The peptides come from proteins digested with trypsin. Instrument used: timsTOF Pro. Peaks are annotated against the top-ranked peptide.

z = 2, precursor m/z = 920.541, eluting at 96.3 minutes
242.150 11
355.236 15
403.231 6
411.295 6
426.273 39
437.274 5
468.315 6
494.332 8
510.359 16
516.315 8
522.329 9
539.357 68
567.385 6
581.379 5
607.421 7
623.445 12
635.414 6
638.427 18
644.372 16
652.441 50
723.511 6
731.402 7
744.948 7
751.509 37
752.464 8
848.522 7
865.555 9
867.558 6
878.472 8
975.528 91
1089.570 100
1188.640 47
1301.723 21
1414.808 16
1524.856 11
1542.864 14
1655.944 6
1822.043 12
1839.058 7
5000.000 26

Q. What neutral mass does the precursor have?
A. The calculation (m/z − 1.00728) × 2 returns 1839.067 Da.

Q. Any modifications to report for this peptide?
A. No modifications to list.

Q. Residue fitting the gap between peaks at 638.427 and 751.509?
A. Taking the difference yields 113.082, in agreement with leucine or isoleucine (L/I), residue mass 113.084.

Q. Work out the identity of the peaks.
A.
y3 +IDR 403.23
y4 +L 516.32
y6 +GA 644.37
y7 +S 731.40
y8 +F 878.47
y9 +P 975.53
y10 +N 1089.57
y15 1655.94
b6 638.43
b7 +I 751.51
b8 +N 865.56
b8-NH3 848.52
a7 723.51
int. QL 242.15
int. QLL 355.24

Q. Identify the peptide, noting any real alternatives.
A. AIVQLLINPFSGALIDR
Confidence in the match: 99%

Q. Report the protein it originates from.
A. Major facilitator superfamily (MFS) profile domain-containing protein (VCS650_LOCUS30659, A0A815DAU3, Adineta steineri), residues 95 to 111 (shared; other genes: 6).

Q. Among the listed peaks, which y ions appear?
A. y3, y4, y6, y7, y8, y9, y10 and y15.

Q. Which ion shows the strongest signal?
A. m/z 1089.570 represents y10, namely the last 10 residues (NPFSGALIDR), charge 1+.